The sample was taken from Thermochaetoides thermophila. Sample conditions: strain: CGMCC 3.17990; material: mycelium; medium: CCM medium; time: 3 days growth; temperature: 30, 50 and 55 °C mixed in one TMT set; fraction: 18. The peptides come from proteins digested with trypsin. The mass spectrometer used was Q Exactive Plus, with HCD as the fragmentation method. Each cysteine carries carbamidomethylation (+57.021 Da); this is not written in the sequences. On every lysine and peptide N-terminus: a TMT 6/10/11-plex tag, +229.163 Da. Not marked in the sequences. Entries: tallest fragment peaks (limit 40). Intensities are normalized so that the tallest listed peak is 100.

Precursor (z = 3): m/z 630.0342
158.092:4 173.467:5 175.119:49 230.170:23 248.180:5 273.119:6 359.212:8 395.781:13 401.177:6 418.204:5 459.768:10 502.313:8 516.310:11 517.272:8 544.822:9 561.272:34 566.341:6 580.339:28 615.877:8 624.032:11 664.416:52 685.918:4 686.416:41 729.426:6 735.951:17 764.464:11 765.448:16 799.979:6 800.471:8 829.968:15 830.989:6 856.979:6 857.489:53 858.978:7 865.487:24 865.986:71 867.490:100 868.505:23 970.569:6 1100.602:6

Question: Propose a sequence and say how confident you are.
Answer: ESDKIGAVIVGADR - 0.99

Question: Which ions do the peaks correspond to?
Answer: 857.489 y9, 664.416 y11²⁺, 175.119 y1, 686.416 b9²⁺, 561.272 b3, 580.339 b7²⁺, 230.170 cleaved tag, 735.951 b10²⁺, 765.448 y13²⁺, 624.032 prec-H2O³⁺, 764.464 b11²⁺, 516.310 b5²⁺, 459.768 b4²⁺, 544.822 b6²⁺, 359.212 b1, 517.272 y5, 799.979 b12²⁺, 273.119 y2-NH3, 970.569 y10, 729.426 y7, 401.177 y4-NH3, 418.204 y4, 158.092 y1-NH3

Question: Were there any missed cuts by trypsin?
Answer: Cleavage did not occur after K4; the total is 1.

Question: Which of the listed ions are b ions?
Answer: b1, b3, b4, b5, b6, b7, b9, b10, b11 and b12.